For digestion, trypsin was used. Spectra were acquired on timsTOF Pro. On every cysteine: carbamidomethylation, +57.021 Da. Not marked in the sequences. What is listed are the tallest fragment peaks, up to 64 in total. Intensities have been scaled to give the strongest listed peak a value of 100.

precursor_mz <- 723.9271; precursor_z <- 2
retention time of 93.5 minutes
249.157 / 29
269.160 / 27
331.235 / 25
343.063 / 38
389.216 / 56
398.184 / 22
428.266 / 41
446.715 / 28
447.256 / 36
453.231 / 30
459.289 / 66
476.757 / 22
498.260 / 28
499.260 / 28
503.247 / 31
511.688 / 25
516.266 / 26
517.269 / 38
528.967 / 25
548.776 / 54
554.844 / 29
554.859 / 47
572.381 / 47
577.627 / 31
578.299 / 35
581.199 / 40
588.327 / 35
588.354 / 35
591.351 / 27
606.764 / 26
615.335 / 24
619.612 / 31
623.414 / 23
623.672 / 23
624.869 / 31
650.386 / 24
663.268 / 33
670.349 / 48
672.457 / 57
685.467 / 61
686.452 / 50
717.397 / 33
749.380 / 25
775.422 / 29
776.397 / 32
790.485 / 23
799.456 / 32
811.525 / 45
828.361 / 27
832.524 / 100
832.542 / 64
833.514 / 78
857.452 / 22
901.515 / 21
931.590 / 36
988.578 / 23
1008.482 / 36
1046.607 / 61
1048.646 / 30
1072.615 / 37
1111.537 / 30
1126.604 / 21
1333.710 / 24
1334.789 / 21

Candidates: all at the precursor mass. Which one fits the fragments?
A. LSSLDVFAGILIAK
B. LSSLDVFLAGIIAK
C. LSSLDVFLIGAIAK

Option: C; peptide: LSSLDVFLIGAIAK. Ion matches (b and y): 7 for A, 8 for B and 10 for C.

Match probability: 99%
Interpreted peaks:
* 331.235 = y3
* 459.289 = y5
* 572.381 = y6
* 685.467 = y7
* 832.524 = y8
* 931.590 = y9
* 1046.607 = y10
* 516.266 = b5
* 615.335 = b6
* 988.578 = b9
* 498.260 = b5-H2O